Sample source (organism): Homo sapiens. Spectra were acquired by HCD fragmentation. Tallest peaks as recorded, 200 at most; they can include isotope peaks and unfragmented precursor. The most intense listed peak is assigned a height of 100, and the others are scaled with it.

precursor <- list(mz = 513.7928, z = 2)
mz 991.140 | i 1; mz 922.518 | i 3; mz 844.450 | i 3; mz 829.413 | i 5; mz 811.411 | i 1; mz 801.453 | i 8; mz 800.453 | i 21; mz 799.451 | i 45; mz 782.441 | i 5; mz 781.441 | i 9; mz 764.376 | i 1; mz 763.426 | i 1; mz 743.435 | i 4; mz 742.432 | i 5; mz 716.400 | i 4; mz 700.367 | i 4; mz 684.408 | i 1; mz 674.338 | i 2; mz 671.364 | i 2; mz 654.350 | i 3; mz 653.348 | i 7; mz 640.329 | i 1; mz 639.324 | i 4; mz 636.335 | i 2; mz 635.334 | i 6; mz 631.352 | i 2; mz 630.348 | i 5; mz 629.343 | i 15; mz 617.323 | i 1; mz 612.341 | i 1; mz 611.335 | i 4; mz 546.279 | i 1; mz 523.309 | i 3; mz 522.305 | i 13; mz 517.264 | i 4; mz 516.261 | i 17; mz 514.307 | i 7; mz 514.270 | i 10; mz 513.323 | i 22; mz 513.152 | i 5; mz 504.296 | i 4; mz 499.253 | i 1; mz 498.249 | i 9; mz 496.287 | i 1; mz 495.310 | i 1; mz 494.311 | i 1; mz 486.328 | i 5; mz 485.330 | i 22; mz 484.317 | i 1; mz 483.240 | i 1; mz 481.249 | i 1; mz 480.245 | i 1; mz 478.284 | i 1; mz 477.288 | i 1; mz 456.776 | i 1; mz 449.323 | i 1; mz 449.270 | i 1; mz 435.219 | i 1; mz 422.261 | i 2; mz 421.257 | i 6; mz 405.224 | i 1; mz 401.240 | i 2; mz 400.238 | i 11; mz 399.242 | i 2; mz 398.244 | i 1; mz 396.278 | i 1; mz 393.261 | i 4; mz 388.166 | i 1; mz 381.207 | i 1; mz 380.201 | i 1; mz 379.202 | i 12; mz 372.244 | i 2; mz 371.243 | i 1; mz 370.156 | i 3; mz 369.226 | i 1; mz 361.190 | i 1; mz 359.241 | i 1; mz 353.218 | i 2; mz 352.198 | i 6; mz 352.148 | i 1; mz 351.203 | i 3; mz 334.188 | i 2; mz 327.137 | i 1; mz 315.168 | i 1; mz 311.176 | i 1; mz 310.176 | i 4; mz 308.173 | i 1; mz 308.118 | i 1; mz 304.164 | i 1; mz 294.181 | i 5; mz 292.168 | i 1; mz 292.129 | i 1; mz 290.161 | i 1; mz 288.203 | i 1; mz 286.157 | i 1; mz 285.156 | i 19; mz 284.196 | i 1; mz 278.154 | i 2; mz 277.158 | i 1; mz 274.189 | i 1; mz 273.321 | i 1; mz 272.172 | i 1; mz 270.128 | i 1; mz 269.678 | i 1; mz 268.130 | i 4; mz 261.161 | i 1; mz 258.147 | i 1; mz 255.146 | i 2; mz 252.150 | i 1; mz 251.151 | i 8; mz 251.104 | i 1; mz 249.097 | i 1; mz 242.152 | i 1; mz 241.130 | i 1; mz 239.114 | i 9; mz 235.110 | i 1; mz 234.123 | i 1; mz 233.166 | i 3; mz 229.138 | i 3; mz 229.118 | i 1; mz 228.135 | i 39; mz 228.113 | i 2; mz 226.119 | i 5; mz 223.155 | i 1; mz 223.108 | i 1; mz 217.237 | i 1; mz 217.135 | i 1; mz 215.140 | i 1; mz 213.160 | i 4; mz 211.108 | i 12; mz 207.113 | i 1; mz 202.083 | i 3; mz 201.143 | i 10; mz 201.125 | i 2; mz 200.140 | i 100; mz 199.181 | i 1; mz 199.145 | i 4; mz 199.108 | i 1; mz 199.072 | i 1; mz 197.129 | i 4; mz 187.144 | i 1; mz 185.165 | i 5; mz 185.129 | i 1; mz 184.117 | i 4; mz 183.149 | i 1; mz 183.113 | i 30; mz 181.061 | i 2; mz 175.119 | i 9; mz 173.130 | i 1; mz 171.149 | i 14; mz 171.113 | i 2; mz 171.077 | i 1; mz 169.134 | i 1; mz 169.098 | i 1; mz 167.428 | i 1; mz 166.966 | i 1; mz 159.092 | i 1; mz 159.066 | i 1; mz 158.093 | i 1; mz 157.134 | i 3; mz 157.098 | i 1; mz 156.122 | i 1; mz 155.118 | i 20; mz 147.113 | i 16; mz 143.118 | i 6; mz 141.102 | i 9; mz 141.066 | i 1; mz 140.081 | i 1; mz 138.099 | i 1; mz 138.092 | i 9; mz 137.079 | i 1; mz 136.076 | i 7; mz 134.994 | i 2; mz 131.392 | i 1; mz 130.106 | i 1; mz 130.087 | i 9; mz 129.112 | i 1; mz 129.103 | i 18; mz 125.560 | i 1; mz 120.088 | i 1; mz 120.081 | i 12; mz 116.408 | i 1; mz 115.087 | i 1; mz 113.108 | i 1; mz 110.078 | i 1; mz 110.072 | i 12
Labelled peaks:
| m/z | ion |
|---|---|
| 147.113 | y1 +K |
| 278.154 | y2 +M |
| 379.202 | y3 +T |
| 516.261 | y4 +H |
| 629.343 | y5 +I |
| 742.432 | y6 +I |
| 799.451 | y7 +G |
| 456.776 | y8 2+ +L |
| 228.135 | b2 +NL |
| 285.156 | b3 +G |
| 398.244 | b4 +I |
| 129.103 | y1-H2O |
| 130.087 | y1-NH3 |
| 361.190 | y3-H2O |
| 498.249 | y4-H2O |
| 611.335 | y5-H2O |
| 781.441 | y7-H2O |
| 211.108 | b2-NH3 |
| 268.130 | b3-NH3 |
| 200.140 | a2 |
| 143.118 | int. LG-CO |
| 171.113 | int. LG |
| 223.155 | int. IH-CO |
| 239.114 | int. HT |
| 251.151 | int. IH |
| 284.196 | int. LGI |
| 334.188 | int. IHT-H2O |
| 352.198 | int. IHT |
| 370.156 | int. HTM |
| 421.257 | int. GIIH |
| 483.240 | int. IHTM |
| 110.072 | imm. H |
| 130.106 | y1-H2O iso1 |
| 201.143 | a2 iso1 |
| 229.138 | b2 iso1 |
| 286.157 | b3 iso1 |
| 422.261 | int. GIIH iso1 |
| 499.253 | y4-H2O iso1 |
| 517.264 | y4 iso1 |
| 612.341 | y5-H2O iso1 |
| 630.348 | y5 iso1 |
| 631.352 | y5 iso2 |
| 743.435 | y6 iso1 |
| 782.441 | y7-H2O iso1 |
| 800.453 | y7 iso1 |
| 801.453 | y7 iso2 |
First choice: NLGIIHTMK - 99%
Mods: none
Precursor error: +1.8 ppm
Protein: Tigger transposable element-derived protein 6 (TIGD6, Q17RP2)
Protein positions: 315-323
Neutral mass: 1025.571 Da